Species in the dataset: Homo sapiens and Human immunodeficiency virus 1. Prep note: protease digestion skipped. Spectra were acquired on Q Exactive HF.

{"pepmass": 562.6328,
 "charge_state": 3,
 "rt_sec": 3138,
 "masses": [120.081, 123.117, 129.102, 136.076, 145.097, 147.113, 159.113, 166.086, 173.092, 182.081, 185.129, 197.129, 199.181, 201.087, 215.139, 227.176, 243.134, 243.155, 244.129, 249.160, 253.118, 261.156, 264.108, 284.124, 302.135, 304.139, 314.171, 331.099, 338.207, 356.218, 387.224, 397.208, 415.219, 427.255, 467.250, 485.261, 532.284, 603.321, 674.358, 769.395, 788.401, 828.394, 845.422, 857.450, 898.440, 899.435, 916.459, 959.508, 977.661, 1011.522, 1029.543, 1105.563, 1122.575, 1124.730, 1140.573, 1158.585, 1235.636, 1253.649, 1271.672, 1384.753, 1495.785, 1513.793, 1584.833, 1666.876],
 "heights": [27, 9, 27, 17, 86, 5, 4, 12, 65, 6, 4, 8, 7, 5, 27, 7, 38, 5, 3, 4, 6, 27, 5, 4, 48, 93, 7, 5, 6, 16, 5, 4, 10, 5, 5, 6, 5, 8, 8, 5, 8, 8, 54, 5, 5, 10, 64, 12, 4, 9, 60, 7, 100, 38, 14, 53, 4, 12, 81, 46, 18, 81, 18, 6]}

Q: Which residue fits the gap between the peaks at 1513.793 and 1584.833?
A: Gap 71.040: alanine (A), residue mass 71.037.

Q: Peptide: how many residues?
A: A total of 16 residues.

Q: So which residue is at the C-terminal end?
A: Lysine (K).

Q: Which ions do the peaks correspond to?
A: 145.097 a2; 1271.672 y12; 1513.793 y14; 173.092 b2; 916.459 y9; 1029.543 y10; 845.422 y8; 1158.585 y11; 302.135 b3; 1384.753 y13; 243.134 int(EI); 129.102 y1-18; 215.139 int(EI-28); 261.156 y2; 1584.833 y15; 1495.785 y14-18; 356.218 int(EIL); 1140.573 y11-18; 1253.649 y12-18; 415.219 b4; 899.435 y9-17; 603.321 y5; 828.394 y8-17; 674.358 y6; 788.401 y7; 199.181 int(IL-28); 227.176 int(IL); 314.171 int(AEI); 338.207 int(EIL-18); 485.261 int(EILE); 201.087 int(AE); 532.284 y4; 898.440 y9-18; 427.255 int(AEIL); 147.113 y1; 387.224 a4; 185.129 int(LA); 284.124 b3-18; 397.208 b4-18; 244.129 y2-17

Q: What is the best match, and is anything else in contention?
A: {"TAEILELAGNAARDNK": 0.99}

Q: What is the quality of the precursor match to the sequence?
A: From the calculated m/z, 562.6321, an error of +1.3 ppm follows.

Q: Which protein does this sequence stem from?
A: Histone H2A type 1-B/E (H2AC4, P04908, Homo sapiens), residues 60 to 75 (shared; other genes: 12).